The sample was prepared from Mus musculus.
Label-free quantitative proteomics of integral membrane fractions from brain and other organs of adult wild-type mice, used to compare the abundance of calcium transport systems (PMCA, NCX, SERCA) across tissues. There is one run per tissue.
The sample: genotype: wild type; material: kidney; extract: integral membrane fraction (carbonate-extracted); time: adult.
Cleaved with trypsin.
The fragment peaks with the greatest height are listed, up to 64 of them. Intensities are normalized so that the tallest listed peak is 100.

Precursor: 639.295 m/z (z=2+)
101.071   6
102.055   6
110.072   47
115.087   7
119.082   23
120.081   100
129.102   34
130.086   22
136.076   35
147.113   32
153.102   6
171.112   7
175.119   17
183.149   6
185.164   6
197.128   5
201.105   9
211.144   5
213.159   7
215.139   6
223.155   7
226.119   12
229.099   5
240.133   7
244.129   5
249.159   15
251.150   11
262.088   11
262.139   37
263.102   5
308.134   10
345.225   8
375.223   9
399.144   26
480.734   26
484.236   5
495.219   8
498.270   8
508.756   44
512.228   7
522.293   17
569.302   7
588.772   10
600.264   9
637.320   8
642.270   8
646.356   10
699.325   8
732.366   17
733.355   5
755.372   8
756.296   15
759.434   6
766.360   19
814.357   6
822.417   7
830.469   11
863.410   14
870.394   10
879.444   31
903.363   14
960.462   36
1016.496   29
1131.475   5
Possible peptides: {"TC[+57.0215]HLEDFLDK": 0.99}
Chemical formula: C55H84N14O19S
Theoretical neutral mass: 1276.5758 Da
Share of listed intensity explained: 59%
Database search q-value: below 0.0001
Protein match: Sodium-dependent neutral amino acid transporter B(0)AT3 (Slc6a18, O88576)
Taxon: Mus musculus
Measured neutral mass: 1276.575 Da
Order not fixed by the main ion series: none
Matched peaks: 102.055 -> imm E | 110.072 -> imm H | 120.081 -> imm F | 129.102 -> y1-H2O | 130.086 -> y1-NH3 | 147.113 -> y1 | 223.155 -> HL-CO internal | 244.129 -> y2-H2O | 251.150 -> HL internal | 262.088 -> b2 | 262.139 -> y2 | 263.102 -> DF internal | 375.223 -> y3 | 399.144 -> b3 | 484.236 -> a4 | 495.219 -> HLED internal | 508.756 -> y8 2+ | 512.228 -> b4 | 522.293 -> y4 | 588.772 -> y9 2+ | 637.320 -> y5 | 756.296 -> b6 | 766.360 -> y6 | 879.444 -> y7 | 903.363 -> b7 | 1016.496 -> y8 | 1131.475 -> b9